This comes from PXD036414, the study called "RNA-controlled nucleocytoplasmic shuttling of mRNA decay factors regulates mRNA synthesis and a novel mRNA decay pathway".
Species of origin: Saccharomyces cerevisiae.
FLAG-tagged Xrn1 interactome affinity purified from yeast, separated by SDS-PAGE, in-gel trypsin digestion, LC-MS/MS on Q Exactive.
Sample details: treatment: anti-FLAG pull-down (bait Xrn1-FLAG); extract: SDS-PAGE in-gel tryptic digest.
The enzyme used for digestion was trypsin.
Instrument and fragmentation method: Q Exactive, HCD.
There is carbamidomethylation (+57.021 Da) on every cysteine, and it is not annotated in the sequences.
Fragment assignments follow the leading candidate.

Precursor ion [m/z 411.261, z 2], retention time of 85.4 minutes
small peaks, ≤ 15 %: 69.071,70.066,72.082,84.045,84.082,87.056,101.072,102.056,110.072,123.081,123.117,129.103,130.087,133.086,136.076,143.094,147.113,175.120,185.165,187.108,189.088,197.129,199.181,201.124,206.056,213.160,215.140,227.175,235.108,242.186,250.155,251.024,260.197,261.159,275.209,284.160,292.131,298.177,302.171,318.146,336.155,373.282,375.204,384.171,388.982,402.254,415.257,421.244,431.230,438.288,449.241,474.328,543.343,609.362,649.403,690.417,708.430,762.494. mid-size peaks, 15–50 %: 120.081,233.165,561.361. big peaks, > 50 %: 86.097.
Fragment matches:
84.08 → Imm-K-NH3
86.10 → Imm-L/I
120.08 → Imm-F
129.10 → y1-H2O
130.09 → y1-NH3
147.11 → y1
189.09 → internal ST
197.13 → internal TL-H2O
199.18 → internal LI-CO
215.14 → internal TL
227.18 → internal LI
233.17 → a2
235.11 → internal FS
242.19 → y2-H2O
260.20 → y2
261.16 → b2
284.16 → internal STL-H2O
302.17 → internal STL
318.15 → internal FST-H2O
336.16 → internal FST
373.28 → y3
402.25 → prec-H2O 2+
415.26 → internal STLI
421.24 → a4
431.23 → b4-H2O
449.24 → b4
474.33 → y4
561.36 → y5
690.42 → y6-H2O
708.43 → y6
Call: LFSTLIK
Chance of being right: 99%
Molecular formula: C40H68N8O10 | Calculated mass: 820.5058 Da | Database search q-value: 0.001